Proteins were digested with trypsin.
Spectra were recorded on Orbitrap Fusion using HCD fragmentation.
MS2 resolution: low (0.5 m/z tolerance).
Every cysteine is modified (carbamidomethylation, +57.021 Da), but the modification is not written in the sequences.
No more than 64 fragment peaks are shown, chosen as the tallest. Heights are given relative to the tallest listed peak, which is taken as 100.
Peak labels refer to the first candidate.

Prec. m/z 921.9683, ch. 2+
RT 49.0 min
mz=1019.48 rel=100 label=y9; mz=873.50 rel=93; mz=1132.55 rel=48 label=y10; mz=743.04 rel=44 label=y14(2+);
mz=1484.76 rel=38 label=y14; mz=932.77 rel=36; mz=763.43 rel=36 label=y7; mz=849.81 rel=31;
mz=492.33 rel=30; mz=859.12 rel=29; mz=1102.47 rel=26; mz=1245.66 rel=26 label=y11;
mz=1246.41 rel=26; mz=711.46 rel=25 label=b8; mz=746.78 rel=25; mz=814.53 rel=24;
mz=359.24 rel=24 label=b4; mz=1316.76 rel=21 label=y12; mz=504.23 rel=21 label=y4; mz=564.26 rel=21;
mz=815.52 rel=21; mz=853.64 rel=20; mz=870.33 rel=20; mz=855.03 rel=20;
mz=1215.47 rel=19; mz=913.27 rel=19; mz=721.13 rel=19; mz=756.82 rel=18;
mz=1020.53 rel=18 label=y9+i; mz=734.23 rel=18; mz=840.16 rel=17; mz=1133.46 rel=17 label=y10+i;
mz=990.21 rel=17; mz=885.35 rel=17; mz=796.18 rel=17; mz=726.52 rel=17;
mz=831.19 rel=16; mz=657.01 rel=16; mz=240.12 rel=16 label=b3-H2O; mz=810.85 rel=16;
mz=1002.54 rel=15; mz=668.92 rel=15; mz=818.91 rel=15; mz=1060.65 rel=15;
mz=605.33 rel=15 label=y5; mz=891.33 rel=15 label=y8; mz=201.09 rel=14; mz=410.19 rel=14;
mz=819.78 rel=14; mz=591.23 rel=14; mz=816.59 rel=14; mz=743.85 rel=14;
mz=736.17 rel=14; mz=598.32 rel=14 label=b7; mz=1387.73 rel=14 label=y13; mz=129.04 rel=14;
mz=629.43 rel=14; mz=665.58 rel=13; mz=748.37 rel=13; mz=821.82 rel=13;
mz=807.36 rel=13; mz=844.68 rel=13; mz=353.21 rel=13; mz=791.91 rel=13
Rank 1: AADTPAALIQQGTTSNQR
How sure: 99%
Next best: none close
Modifications: none | Cleavages seen: 10 of 17 | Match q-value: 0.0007 | Observed mass: 1841.922 Da